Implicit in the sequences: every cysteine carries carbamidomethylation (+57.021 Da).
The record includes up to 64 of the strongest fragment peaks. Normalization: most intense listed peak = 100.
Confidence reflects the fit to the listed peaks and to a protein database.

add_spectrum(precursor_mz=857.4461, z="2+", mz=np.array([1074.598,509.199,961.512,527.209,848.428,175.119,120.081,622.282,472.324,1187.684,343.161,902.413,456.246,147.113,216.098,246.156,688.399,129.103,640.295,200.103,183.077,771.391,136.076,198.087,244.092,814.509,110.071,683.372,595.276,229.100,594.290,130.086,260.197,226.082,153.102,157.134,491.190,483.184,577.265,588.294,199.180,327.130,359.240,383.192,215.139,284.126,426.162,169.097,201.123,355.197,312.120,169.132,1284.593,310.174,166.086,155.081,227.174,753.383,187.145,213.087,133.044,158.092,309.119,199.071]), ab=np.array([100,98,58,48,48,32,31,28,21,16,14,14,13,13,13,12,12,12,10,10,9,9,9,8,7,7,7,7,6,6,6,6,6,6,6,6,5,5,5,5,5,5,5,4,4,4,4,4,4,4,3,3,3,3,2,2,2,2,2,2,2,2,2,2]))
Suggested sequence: [Gln->pyro-Glu]-QAENTILLCTDLLAR
How sure: confident
Other candidates: nothing close
Mods: cyclisation to pyroglutamate on the N-terminus; Elemental formula: C73H124N20O25S; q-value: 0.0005; Residues the ladder does not order: Q1-A2, T10-D11
Fragment ions: y9 = 1074.598, b5-H2O = 509.199, y8 = 961.512, b5 = 527.209, y7 = 848.428, y1 = 175.119, b6-H2O = 622.282, y4 = 472.324, y10 = 1187.684, NT internal = 216.098, y2 = 246.156, y6 = 688.399, b6 = 640.295, b2 = 183.077, NT-H2O internal = 198.087, EN internal = 244.092, EN-H2O internal = 226.082, IL-CO internal = 199.180, y3 = 359.240, TI internal = 215.139, a3 = 284.126, b4 = 426.162, b3 = 312.120, a2 = 155.081, IL internal = 227.174, b7 = 753.383, TI-CO internal = 187.145, Imm-C(cam) = 133.044, y1-NH3 = 158.092

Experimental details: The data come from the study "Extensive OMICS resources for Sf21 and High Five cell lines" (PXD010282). Species listed for the study: Spodoptera frugiperda and Trichoplusia ni. Cell pellets lysed by sonication in RapiGest, reduced/alkylated, TCA precipitated, LysC/trypsin digested, HLB desalted, offline high-pH RP fractionation into 10 pooled fractions; nanoLC-MS/MS DDA HCD on Orbitrap Fusion Lumos. Conditions of this sample: strain: Sf21; material: cells; extract: tryptic peptides, high pH reversed-phase prefractionated; method: MaxQuant Andromeda peak list, HCD FTMS. Proteins were proteolysed with trypsin. Charge deconvolution was applied to those fragments whose charge was readable.